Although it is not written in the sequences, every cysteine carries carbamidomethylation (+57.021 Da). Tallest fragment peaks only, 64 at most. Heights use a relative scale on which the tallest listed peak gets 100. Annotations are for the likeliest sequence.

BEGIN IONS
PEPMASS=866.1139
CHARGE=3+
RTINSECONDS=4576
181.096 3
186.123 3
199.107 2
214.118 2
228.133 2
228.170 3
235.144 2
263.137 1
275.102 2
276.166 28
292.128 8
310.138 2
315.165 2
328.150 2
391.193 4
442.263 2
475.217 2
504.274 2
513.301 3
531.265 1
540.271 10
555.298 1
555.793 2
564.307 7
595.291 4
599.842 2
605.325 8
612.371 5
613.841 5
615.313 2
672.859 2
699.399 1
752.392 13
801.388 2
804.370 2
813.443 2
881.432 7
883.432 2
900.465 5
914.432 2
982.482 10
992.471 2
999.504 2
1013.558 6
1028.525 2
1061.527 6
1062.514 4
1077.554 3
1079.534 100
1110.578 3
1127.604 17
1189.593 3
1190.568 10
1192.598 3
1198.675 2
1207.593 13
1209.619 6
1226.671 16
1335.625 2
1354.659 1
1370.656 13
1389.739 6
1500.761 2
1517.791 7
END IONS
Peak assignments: 276.17 y2 | 391.19 y3 | 504.27 y4 | 605.33 y5 | 752.39 y6 | 881.43 y7 | 982.48 y8 | 1079.53 y9 | 540.27 y9(2+) | 1207.59 y10 | 1370.66 y11 | 228.17 b2 | 442.26 b4 | 612.37 b6 | 699.40 b7 | 813.44 b8 | 1013.56 b10 | 1127.60 b11 | 564.31 b11(2+) | 1226.67 b12 | 613.84 b12(2+) | 1389.74 b13 | 1517.79 b14 | 1061.53 y9-18 | 1062.51 y9-17 | 531.27 y9-18(2+) | 1190.57 y10-17 | 595.29 y10-18(2+) | 883.43 y15-18(2+) | 1110.58 b11-17 | 555.30 b11-18(2+) | 555.79 b11-17(2+) | 1500.76 b14-17 | 1198.68 a12 | 181.10 int PT-18 | 186.12 int NV-28 | 199.11 int PT | 214.12 int NV | 228.13 int LN | 235.14 int VY-28 | 263.14 int VY | 292.13 int YQ | 310.14 int PTE-18 | 315.17 int LSN | 328.15 int PTE | 475.22 int PTEF
Best match: VKVDGLSNSLNVYQPTEFTIDTR
Confidence in the match: 0.99
Elemental formula: C114H182N30O39; Monoisotopic mass: 2595.3180 Da; Precursor mass error: +0.7 ppm; Intensity explained: 89%; Cleavages seen: 17 of 22

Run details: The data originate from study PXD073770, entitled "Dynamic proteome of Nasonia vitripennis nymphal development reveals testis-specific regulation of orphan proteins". Sample species: Nasonia vitripennis. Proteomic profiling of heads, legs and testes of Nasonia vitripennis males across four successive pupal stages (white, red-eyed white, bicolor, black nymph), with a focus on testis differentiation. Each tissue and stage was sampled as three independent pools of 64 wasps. The proteins underwent trypsin digestion. Measurements were performed with Q Exactive HF as the instrument.